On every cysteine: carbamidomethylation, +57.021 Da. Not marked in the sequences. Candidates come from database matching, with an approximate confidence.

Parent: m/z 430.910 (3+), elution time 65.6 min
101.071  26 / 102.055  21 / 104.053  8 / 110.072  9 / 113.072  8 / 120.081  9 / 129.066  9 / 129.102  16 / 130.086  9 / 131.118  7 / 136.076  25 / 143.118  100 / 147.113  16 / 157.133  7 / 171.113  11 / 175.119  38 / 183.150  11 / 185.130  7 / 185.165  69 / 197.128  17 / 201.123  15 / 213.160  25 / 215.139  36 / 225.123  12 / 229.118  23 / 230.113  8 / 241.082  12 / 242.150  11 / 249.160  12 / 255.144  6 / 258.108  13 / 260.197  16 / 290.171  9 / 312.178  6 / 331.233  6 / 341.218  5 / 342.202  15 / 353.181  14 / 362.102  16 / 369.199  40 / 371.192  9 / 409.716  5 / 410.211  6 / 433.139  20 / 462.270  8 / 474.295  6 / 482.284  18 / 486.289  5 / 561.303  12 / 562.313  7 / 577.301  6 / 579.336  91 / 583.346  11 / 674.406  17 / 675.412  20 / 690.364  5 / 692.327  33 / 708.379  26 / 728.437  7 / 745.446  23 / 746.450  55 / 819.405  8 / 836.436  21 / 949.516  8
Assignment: IVEIQEPIGHR, very strong
Mods: none | Molecular formula: C57H95N17O17 | Measured neutral mass: 1289.708 Da | Residues the ladder does not order: I1-V2
Matched peaks:
| m/z | ion |
|---|---|
| 579.336 | y5 |
| 185.165 | a2 |
| 369.199 | y3 |
| 175.119 | y1 |
| 708.379 | y6 |
| 101.071 | imm. Q |
| 213.160 | b2 |
| 102.055 | imm. E |
| 836.436 | y7 |
| 482.284 | y4 |
| 342.202 | b3 |
| 353.181 | int EIQ-H2O |
| 583.346 | b5 |
| 110.072 | imm. H |
| 371.192 | int EIQ |
| 290.171 | y5^2 |
| 819.405 | y7-NH3 |
| 949.516 | y8 |
| 562.313 | y5-NH3 |
| 410.211 | y7-NH3^2 |
| 312.178 | y2 |
| 409.716 | y7-H2O^2 |
| 690.364 | y6-H2O |

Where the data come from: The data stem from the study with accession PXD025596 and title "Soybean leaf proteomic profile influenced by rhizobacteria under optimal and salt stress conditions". Organism: Glycine max. Experimental condition: material: leaf; setting: growth chamber, vermiculite; time: 28 days after planting. Proteins were subjected to digestion with trypsin. Note that the instrument was Q Exactive HF.